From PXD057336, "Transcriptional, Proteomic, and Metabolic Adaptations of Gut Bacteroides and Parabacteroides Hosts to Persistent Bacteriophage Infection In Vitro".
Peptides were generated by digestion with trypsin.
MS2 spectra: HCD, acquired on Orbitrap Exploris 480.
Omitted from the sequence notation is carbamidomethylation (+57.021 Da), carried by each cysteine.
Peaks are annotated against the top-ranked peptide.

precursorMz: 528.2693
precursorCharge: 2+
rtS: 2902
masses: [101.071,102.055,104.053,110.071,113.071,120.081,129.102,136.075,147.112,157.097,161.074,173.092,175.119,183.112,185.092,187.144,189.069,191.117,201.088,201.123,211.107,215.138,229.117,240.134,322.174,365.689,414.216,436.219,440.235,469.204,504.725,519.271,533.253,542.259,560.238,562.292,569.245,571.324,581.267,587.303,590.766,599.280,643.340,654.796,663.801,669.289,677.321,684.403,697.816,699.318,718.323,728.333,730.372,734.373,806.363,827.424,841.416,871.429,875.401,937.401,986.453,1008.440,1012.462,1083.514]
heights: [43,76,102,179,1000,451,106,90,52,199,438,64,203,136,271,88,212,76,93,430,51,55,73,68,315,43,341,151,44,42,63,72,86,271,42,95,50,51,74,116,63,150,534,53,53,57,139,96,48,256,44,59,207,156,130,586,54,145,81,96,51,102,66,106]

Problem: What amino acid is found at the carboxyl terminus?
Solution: Arginine, i.e. R.

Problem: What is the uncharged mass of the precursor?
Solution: Result 1054.524 Da; calc: (m/z − 1.00728) × 2.

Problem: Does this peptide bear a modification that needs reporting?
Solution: No modification to report.

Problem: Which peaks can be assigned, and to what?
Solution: a1 = 102.055 | y1 = 175.119 | a2 = 201.123 | b2-H2O = 211.107 | b2 = 229.117 | y5^2 = 322.174 | y6^2 = 365.689 | y7^2 = 414.216 | precursor-H2O^2 = 519.271 | y5 = 643.340 | y6 = 730.372 | b7-H2O = 734.373 | y7 = 827.424

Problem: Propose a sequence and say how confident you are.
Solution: EVPSPELER
Confidence: probable, 95%
Other candidates: none in contention
Probably mixed in: GMAENPDHFFQHR (3+, m/z 529.24): b2 = 189.069 | y3 = 440.235 | y4 = 587.303 | y6 = 871.429 | y7 = 986.453 | y8 = 1083.514